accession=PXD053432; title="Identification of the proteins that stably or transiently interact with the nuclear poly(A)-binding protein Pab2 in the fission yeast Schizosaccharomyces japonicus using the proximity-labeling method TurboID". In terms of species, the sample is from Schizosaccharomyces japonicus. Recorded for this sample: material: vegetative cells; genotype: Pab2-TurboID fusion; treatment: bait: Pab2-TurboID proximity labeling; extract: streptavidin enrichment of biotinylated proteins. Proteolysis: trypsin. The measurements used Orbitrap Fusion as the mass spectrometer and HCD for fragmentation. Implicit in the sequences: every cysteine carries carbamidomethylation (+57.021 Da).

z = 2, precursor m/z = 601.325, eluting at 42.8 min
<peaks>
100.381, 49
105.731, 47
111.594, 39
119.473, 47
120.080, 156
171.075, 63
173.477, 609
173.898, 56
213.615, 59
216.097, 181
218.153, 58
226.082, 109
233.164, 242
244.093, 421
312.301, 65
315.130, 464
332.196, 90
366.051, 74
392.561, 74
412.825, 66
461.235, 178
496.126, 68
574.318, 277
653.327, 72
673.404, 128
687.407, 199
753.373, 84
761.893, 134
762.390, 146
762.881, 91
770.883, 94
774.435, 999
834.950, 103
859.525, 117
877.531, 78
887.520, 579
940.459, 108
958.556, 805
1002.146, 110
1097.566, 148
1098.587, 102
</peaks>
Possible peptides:
- NEALSLLENAK	0.99
Theoretical neutral mass: 1200.6350 Da
Bond coverage: 7 of 10
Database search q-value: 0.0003
From protein: Karyopherin Kap104 (kap104, B6K5I5)
Protein positions: 32-42
Protein's organism: Schizosaccharomyces japonicus
Observed mass: 1200.635 Da
Fragment annotation: 216.10 a2, 226.08 b2-H2O, 244.09 b2, 315.13 b3, 332.20 y3, 461.24 y4, 574.32 y5, 687.41 y6, 774.44 y7, 887.52 y8, 958.56 y9